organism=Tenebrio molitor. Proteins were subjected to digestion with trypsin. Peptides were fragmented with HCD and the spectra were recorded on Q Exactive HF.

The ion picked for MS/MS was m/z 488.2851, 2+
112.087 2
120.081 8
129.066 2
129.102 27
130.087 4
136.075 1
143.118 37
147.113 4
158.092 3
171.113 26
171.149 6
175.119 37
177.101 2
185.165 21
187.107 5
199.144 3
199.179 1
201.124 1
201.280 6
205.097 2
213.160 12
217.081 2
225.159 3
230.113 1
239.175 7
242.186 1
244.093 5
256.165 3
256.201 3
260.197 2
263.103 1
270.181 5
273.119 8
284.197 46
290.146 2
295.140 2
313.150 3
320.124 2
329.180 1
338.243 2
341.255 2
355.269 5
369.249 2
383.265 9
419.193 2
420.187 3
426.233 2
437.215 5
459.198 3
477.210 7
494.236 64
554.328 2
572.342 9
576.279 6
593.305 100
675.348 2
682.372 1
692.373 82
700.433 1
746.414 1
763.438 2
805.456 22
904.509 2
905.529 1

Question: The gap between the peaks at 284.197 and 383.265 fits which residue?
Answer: The two peaks differ by 99.068; this matches valine (V), residue mass 99.068.

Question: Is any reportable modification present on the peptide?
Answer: The answer is no.

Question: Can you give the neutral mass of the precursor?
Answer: Multiplying (m/z − 1.00728) by 2 gives a neutral mass of 974.556 Da.

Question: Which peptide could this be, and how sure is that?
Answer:
* GLIVVGFDR: 0.99

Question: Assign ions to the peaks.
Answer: 175.12 [y1], 290.15 [y2], 437.22 [y3], 494.24 [y4], 593.31 [y5], 692.37 [y6], 805.46 [y7], 171.11 [b2], 284.20 [b3], 383.27 [b4], 158.09 [y1-17], 273.12 [y2-17], 420.19 [y3-17], 477.21 [y4-17], 576.28 [y5-17], 675.35 [y6-17], 143.12 [a2], 256.20 [a3], 355.27 [a4], 171.15 [internal-VV-28], 177.10 [internal-GF-28], 185.17 [internal-IV-28], 199.14 [internal-VV], 205.10 [internal-GF], 213.16 [internal-IV], 256.17 [internal-VVG], 263.10 [internal-FD], 320.12 [internal-GFD], 369.25 [internal-IVVG], 419.19 [internal-VGFD], 112.09 [immonium R-17], 120.08 [immonium F]

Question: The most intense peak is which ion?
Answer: Peak m/z 593.305 -> y5: the last 5 residues (VGFDR), charge 1+.

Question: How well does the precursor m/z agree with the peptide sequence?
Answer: That is an error of +0.7 ppm, since the calculated m/z is 488.2847.

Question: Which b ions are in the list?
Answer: b2, b3 and b4.